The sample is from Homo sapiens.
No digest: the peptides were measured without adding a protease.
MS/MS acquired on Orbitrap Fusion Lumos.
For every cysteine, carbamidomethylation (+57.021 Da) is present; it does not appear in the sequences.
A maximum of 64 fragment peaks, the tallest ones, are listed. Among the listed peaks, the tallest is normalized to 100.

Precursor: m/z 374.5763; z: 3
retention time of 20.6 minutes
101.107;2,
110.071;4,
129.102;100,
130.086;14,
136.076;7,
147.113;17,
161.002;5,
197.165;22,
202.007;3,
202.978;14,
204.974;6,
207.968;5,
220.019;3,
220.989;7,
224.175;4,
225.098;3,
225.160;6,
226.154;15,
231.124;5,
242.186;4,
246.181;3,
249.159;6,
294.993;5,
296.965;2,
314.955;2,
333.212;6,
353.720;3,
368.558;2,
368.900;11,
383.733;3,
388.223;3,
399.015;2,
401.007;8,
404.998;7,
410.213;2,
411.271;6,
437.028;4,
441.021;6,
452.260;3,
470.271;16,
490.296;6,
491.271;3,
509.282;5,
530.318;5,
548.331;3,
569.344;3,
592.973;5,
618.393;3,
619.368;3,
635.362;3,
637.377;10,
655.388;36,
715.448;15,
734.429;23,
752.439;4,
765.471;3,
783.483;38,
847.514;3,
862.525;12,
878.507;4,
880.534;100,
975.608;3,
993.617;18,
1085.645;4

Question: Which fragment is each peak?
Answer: 147.113 (y1), 246.181 (y2), 333.212 (y3), 470.271 (y4), 655.388 (y6), 783.483 (y7), 880.534 (y8), 993.617 (y9), 242.186 (b2), 975.608 (b9), 129.102 (y1-H2O), 130.086 (y1-NH3), 452.260 (y4-H2O), 637.377 (y6-H2O), 765.471 (y7-H2O), 383.733 (y7-NH3^2), 862.525 (y8-H2O), 224.175 (b2-H2O), 225.160 (b2-NH3), 101.107 (a1), 368.900 (p-NH3^3), 225.098 (internal HS), 226.154 (internal PK), 410.213 (internal GKHS), 411.271 (internal PKGK), 548.331 (internal PKGKH), 635.362 (internal PKGKHS), 110.071 (H immonium)

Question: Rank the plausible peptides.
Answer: KLPKGKHSVK (prob. 99%)
Apparently also in the isolation window: KIYPKNTKK, charge 3, m/z 373.90; its peaks: 490.296 (y4), 618.393 (y5), 715.448 (y6), 878.507 (y7)